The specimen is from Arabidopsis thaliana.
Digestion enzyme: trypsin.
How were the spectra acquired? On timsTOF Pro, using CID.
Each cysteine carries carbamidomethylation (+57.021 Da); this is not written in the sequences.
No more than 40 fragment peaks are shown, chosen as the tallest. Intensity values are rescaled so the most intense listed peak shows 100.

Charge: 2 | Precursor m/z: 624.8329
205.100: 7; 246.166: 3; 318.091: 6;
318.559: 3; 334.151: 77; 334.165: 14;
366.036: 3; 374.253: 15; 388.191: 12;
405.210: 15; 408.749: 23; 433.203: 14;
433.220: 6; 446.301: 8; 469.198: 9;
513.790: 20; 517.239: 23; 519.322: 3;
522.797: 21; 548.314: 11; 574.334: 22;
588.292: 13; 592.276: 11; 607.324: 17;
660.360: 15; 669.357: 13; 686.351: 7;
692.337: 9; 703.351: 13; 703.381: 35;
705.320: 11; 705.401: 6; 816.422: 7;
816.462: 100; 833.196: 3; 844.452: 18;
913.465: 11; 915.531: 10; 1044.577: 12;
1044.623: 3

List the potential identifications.
GFEVIEEAKAR
Assignment confidence: near certain, 99%

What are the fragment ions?
205.100 -> b2; 374.253 -> y3; 433.203 -> b4; 513.790 -> y9-H2O²⁺; 522.797 -> y9²⁺; 574.334 -> y5; 686.351 -> y6-NH3; 703.381 -> y6; 816.462 -> y7; 915.531 -> y8; 1044.577 -> y9